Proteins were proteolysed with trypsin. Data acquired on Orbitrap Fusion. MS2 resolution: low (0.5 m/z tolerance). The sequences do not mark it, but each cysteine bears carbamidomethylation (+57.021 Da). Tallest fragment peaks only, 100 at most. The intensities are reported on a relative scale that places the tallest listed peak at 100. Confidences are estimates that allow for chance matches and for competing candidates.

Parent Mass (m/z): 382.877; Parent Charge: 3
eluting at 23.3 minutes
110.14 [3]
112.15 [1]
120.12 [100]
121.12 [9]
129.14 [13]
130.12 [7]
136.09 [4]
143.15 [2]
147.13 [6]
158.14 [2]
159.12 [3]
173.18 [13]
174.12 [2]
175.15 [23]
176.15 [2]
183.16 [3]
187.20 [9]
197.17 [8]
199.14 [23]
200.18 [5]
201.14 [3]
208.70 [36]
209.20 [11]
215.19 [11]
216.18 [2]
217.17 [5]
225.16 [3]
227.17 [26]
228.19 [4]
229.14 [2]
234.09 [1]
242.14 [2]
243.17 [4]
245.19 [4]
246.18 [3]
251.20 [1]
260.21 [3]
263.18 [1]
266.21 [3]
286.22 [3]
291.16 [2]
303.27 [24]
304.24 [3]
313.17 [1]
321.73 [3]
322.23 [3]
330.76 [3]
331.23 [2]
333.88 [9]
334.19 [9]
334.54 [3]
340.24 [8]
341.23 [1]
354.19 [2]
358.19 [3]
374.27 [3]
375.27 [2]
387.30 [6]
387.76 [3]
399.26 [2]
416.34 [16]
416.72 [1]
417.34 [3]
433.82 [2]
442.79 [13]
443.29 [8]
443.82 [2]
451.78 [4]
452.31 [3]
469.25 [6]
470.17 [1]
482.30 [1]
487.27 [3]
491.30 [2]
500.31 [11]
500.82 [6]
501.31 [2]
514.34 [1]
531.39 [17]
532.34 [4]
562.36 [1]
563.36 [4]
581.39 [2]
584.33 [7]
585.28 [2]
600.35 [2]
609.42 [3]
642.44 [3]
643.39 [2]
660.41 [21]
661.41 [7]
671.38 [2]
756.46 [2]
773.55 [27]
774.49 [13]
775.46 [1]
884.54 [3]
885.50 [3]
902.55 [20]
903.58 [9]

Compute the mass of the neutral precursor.
Computed: 1145.609 Da. Method: (m/z − 1.00728) × 3.

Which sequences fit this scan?
FPELEDLKR
Certainty: very strong, 99%

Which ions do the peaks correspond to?
y1 175.15
y2 303.27
y3 416.34
y3++ 208.70
y4 531.39
y4++ 266.21
y5 660.41
y5++ 330.76
y6 773.55
y6++ 387.30
y7 902.55
y7++ 451.78
y8++ 500.31
y8+++ 334.19
b2 245.19
b3 374.27
b4 487.27
y2-NH3 286.22
y5-H2O 642.44
y7-H2O 884.54
y7-H2O++ 442.79
b2-H2O 227.17
b4-H2O 469.25
a2 217.17
imm. F 120.12
b4-H2O M+1 470.17
y4 M+1 532.34
y5 M+1 661.41
y6 M+1 774.49
y7 M+1 903.58